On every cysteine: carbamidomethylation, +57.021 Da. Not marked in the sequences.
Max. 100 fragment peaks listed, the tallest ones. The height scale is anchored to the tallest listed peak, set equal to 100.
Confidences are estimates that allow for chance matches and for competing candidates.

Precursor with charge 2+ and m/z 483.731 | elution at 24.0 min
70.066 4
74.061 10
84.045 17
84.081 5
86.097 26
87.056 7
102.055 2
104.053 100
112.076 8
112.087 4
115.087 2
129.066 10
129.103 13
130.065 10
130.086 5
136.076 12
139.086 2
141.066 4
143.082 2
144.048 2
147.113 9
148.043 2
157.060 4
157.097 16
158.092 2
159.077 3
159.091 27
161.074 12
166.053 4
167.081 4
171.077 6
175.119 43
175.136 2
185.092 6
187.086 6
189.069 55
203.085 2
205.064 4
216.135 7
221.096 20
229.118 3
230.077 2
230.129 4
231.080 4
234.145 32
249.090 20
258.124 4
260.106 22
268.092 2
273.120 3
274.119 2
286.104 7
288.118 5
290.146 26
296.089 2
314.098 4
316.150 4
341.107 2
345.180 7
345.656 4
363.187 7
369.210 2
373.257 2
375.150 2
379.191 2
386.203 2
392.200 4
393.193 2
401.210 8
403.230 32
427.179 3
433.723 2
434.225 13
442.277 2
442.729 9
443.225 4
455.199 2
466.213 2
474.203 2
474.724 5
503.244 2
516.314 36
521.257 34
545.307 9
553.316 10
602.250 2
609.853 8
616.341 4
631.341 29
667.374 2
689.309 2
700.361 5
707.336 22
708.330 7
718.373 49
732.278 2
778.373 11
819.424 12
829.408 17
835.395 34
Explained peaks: 104.053 Imm-M; 718.373 y6; 175.119 y1; 516.314 y4; 403.230 y3; 631.341 y5; 86.097 Imm-L/I; 290.146 y2; 249.090 b2; 221.096 a2; 819.424 y7; 74.061 Imm-T; 401.210 y7-H2O++; 185.092 b2-CH4SO; 700.361 y6-H2O; 474.724 prec-H2O++; 231.080 b2-H2O; 316.150 internal SDL; 112.087 Imm-R-NH3; 229.118 internal DL; 273.120 y2-NH3; 158.092 y1-NH3; 386.203 y3-NH3
Best candidate: M[+15.9949]TSDLIDR
How sure: 0.99
Protein: Chaperone protein DnaK (dnaK, Q0RBC4)
Neutral mass: 965.447 Da
Probably mixed in: MGAWSAESK, 2+, precursor 483.72. Ions: 147.113 y1; 189.069 b2; 234.145 y2; 260.106 b3; 363.187 y3; 434.225 y4; 521.257 y5; 707.336 y6; 778.373 y7; 835.395 y8

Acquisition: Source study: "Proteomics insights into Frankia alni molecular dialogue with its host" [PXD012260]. Sampled organism(s): Frankia alni ACN14a. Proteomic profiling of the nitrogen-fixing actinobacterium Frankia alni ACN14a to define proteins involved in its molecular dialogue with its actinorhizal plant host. Protein digestion was performed with trypsin. Measurements were performed with Q Exactive as the instrument.